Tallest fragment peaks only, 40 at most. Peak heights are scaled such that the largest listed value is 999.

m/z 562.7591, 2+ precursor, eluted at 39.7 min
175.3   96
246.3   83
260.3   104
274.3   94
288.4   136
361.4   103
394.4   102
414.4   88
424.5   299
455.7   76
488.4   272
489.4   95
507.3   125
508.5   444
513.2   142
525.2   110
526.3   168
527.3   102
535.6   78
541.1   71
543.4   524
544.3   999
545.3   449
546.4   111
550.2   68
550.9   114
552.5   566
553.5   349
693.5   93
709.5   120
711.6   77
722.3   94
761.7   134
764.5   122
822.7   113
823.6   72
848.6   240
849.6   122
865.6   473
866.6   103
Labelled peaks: 394.4 is y_3, 507.3 is y_4, 693.5 is y_5, 764.5 is y_6, 865.6 is y_7, 260.3 is b_2, 361.4 is b_3, 848.6 is y_7-NH3, 414.4 is b_4-H2O, 849.6 is y_7-NH3 13C, 866.6 is y_7 13C
Top candidate: VC[Carbamidomethyl]TAE[Carbamidomethyl]LSC[Carbamidomethyl]K 90%
Modifications: carbamidomethylation on C2, carbamidomethylation on E5 and carbamidomethylation on C8; Theoretical neutral mass: 1123.5002 Da; Intensity explained: 22%; Cleavages seen: 5 of 8; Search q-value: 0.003; Taxon: Homo sapiens; Measured neutral mass: 1123.504 Da; Stretches of unproven order: V1-C2, S7-K9

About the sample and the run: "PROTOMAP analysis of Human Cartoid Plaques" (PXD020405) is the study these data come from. The sample was prepared from Homo sapiens. Conditions of this sample: material: carotid atherosclerotic plaque tissue; clinical group: carotid atherosclerosis; method: SDS-PAGE in-gel tryptic digest, label-free LC-MS/MS; fraction: gel band 1. Proteins were cut into peptides with trypsin. Fragmentation method: CID. Low-resolution MS/MS; allow 0.5 m/z on fragment masses.